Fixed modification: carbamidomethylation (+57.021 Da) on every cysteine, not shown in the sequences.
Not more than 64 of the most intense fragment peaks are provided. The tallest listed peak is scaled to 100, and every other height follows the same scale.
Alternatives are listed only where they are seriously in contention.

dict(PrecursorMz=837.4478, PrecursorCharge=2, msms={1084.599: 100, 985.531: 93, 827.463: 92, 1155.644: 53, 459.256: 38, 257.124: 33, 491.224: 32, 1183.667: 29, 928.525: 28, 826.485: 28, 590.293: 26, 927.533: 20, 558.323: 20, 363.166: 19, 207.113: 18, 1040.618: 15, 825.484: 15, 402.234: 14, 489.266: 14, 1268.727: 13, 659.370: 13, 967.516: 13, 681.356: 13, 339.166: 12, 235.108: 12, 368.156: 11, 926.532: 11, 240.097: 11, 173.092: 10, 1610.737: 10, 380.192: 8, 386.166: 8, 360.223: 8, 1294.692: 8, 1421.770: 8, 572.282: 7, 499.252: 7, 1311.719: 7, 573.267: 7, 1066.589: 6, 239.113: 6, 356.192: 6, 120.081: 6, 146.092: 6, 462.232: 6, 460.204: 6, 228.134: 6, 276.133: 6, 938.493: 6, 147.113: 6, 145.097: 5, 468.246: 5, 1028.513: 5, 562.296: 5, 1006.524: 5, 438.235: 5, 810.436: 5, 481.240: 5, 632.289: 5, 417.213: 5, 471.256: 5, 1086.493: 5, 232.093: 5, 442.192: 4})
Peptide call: SFQQVVGTPAGLENVK (prob. 0.99)
Mods: none | Elemental formula: C74H120N20O24 | Monoisotopic mass: 1672.8784 Da | Precursor mass error: +1.6 ppm | Backbone bonds with an ion: 10 of 15 | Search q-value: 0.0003 | From protein: histidine kinase (NVIE_026350, A0A060HK76) | Observed mass: 1672.881 Da
Labelled peaks: y1 = 147.113; y3 = 360.223; y4 = 489.266; y6 = 659.370; y8 = 827.463; y10 = 985.531; y11 = 1084.599; y12 = 1183.667; y13 = 1311.719; b2 = 235.108; b3 = 363.166; b4 = 491.224; b5 = 590.293; y4-H2O = 471.256; y8-NH3 = 810.436; y10-H2O = 967.516; y11-H2O = 1066.589; y13-NH3 = 1294.692; y14-H2O = 1421.770; b5-H2O = 572.282; b5-NH3 = 573.267; a2 = 207.113; a5 = 562.296; int(QV) = 228.134; int(QQ) = 257.124; int(FQ) = 276.133; int(QQV) = 356.192; int(PAGLE) = 468.246; imm F = 120.081

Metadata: The sample originates from Nitrososphaera viennensis EN76. The sample: strain: EN76; material: membrane fraction; medium: freshwater medium with ammonium chloride and pyruvate; setting: continuous bioreactor culture; extract: n-dodecyl-beta-D-maltoside solubilised membrane proteins, gel bands. The protease used was trypsin. For these measurements the instrument was Q Exactive HF. Multiply charged fragments may be listed at their singly charged m/z, since the data were charge-deconvoluted.